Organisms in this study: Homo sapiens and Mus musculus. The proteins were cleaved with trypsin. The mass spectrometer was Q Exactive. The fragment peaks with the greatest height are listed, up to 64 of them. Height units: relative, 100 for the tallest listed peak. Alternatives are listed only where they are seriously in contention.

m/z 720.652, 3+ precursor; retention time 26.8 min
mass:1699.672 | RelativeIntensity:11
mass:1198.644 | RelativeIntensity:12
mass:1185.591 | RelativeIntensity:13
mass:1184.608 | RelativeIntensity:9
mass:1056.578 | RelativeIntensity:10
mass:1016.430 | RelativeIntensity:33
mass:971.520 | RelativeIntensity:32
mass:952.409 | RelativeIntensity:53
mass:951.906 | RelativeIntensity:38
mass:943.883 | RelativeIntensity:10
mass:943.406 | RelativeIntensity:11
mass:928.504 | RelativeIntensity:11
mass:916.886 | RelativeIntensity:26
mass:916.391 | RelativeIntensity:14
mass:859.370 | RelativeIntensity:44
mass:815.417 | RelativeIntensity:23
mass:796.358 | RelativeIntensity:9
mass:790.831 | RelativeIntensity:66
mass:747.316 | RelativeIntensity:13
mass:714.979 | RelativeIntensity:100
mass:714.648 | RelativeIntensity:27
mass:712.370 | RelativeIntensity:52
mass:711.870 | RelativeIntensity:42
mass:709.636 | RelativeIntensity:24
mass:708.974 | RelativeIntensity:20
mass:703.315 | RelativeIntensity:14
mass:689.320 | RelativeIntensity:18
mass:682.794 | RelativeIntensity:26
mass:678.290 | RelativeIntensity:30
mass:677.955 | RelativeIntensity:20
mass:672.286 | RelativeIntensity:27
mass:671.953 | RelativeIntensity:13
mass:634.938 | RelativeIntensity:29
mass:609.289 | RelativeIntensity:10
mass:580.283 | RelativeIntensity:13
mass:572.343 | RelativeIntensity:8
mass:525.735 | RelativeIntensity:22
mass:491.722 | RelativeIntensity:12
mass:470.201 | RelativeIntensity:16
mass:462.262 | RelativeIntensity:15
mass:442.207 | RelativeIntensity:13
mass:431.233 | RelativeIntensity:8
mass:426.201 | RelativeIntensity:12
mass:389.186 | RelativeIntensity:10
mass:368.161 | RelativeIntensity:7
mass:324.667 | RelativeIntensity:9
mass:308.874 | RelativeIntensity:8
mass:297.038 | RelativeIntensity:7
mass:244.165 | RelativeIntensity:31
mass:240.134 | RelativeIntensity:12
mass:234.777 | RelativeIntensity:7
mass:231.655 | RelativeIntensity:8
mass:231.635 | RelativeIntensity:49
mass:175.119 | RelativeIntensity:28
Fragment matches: y1 at 175.12, y3 at 462.26, y3++ at 231.64, y5++ at 324.67, y6++ at 389.19, y9++ at 525.74, y12++ at 682.79, y13++ at 747.32, y14++ at 790.83, y15++ at 859.37, y16++ at 916.39, y17++ at 951.91, y17+++ at 634.94, y18++ at 1016.43, y18+++ at 677.96, b5 at 580.28, b7 at 796.36, y17-NH3++ at 943.41, b2-H2O at 240.13, b4-NH3 at 426.20, precursor-H2O+++ at 714.65, precursor-NH3+++ at 714.98, y18+++ iso1 at 678.29, y16++ iso1 at 916.89, y17++ iso1 at 952.41
First choice: KEANHSEGQEGSEEADMRR
Certainty: 0.99
Monoisotopic mass: 2158.9298 Da
Intensity explained: 60%
Bonds covered: 12 of 18
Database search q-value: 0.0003
From protein: Serine/threonine-protein kinase Nek1 (NEK1, Q96PY6)
Residues: 584-602
Residues the ladder does not order: G8-E10, G11-E13, A15-D16, M17-R18